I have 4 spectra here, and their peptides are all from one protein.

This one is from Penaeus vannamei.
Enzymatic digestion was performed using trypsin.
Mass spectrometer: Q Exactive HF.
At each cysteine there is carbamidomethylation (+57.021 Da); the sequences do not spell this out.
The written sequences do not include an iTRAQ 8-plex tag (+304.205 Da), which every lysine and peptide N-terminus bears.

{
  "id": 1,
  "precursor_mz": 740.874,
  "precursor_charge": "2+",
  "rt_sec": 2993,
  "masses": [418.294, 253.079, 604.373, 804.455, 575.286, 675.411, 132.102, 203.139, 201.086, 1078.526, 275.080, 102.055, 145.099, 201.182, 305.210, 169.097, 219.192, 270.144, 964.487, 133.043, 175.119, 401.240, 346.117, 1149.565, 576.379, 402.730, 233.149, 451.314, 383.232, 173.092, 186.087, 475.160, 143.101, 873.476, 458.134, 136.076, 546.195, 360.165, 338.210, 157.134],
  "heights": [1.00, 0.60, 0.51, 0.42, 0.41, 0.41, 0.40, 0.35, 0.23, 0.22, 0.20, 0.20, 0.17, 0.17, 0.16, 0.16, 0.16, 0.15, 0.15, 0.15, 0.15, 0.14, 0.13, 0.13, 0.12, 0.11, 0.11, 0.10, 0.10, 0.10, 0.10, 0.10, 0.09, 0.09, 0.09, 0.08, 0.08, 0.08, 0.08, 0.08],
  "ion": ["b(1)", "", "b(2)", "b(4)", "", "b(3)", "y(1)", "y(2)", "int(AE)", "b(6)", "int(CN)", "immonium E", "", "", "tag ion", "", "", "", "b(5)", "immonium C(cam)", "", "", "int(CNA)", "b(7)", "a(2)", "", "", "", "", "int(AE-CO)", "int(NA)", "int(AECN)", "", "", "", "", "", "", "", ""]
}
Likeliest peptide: LWAECNAEAL 99%

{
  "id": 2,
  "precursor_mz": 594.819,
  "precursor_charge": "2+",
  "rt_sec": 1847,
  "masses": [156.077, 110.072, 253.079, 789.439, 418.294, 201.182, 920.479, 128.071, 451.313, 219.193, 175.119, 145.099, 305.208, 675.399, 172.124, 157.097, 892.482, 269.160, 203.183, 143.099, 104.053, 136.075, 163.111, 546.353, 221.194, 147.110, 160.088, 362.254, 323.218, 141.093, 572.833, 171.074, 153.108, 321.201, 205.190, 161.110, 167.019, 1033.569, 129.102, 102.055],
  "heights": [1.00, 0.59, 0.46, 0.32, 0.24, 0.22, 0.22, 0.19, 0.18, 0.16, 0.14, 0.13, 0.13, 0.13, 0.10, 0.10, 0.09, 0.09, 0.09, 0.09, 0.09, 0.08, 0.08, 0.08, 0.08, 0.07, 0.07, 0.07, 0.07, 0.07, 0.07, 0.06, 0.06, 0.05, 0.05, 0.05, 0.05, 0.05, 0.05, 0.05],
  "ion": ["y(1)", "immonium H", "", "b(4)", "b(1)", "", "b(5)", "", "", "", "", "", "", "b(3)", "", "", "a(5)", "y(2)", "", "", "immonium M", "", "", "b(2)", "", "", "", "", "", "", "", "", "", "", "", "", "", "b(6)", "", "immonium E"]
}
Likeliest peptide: IQENMIH 99%

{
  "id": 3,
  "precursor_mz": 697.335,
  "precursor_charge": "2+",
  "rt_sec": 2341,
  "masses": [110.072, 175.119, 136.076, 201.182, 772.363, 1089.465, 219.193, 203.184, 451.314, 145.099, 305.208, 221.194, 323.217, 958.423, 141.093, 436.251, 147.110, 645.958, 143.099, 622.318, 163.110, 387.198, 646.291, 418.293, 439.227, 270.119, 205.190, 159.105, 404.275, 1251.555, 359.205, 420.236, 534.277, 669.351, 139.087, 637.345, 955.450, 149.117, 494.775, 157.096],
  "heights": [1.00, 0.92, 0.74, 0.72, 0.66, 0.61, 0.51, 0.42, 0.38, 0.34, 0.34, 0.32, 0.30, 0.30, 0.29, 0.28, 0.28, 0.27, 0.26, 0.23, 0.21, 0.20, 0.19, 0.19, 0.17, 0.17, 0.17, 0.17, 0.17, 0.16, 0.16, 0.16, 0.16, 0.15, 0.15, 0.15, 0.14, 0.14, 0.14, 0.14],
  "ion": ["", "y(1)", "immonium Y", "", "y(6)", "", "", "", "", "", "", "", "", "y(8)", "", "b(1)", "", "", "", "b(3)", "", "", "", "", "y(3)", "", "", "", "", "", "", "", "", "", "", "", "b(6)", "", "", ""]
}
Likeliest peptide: MADFGEYTR 95%

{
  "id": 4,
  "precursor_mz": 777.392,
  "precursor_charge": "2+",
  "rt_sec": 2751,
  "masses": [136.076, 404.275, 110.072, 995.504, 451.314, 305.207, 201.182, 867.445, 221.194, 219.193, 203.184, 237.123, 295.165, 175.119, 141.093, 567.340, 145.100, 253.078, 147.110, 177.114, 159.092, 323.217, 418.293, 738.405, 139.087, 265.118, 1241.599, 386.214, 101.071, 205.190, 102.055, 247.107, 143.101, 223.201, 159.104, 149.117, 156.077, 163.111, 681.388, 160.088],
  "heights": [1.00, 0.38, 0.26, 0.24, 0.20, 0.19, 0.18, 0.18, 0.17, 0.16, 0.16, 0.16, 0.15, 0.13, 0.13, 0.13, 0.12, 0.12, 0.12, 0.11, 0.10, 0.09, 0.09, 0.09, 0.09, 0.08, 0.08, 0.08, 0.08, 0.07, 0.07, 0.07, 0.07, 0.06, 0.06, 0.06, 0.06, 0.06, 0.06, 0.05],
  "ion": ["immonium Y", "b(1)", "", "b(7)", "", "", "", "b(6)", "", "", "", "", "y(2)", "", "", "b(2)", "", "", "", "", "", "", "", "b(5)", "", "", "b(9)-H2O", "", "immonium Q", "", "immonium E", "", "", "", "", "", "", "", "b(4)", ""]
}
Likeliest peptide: VYGGGEQYTYL 99%

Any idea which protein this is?
Glycoside hydrolase family 31 TIM barrel domain-containing protein (C7M84_007924, A0A3R7M6W2).

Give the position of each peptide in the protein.
VYGGGEQYTYL (159-169), IQENMIH (378-384), MADFGEYTR (391-399), LWAECNAEAL (422-431).

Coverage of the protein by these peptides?
37 of 492 residues covered (8%).